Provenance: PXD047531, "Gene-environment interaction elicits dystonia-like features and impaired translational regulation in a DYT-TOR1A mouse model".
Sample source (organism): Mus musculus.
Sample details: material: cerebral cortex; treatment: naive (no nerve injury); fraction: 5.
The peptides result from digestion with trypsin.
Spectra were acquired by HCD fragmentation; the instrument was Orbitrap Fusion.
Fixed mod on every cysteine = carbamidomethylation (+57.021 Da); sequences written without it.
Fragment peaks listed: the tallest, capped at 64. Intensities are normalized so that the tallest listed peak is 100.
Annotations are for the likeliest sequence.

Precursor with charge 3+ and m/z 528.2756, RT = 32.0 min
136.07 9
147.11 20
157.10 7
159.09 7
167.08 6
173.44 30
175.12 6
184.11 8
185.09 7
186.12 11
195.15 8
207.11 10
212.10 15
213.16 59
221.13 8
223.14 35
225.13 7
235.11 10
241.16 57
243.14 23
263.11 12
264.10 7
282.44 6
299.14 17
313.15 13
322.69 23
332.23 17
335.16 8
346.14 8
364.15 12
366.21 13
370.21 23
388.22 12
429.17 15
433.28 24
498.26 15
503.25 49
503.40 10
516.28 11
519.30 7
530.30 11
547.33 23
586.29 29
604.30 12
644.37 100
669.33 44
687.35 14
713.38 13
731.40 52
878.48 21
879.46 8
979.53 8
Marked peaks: y1 = 147.11, y3 = 332.23, y4 = 433.28, y5 = 547.33, y6 = 644.37, y6++ = 322.69, y7 = 731.40, y7++ = 366.21, y8 = 878.48, y9 = 979.53, b2 = 241.16, b3 = 388.22, b4 = 503.25, b5 = 604.30, y5-NH3 = 530.30, y7-H2O = 713.38, b2-H2O = 223.14, b3-H2O = 370.21, b5-H2O = 586.29, a2 = 213.16, internal SP-CO = 157.10, internal SP-H2O = 167.08, internal SP = 185.09, internal GK = 186.12, internal FS-CO = 207.11, internal FS = 235.11, internal PNT = 313.15, internal TFD-H2O = 346.14, internal TFD = 364.15, internal PNTGK = 498.26
Best match: [+26.0157]-LTFDTTFSPNTGKK
Confidence: highly likely, 90%
Close rivals: n/a
Mass error: +0.7 ppm
Bonds covered: 11 of 13
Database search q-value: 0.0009
Protein: Non-selective voltage-gated ion channel VDAC2 (Vdac2, Q60930)
Position in protein: 109-122
Order taken from the database: L1-T2, G12-K13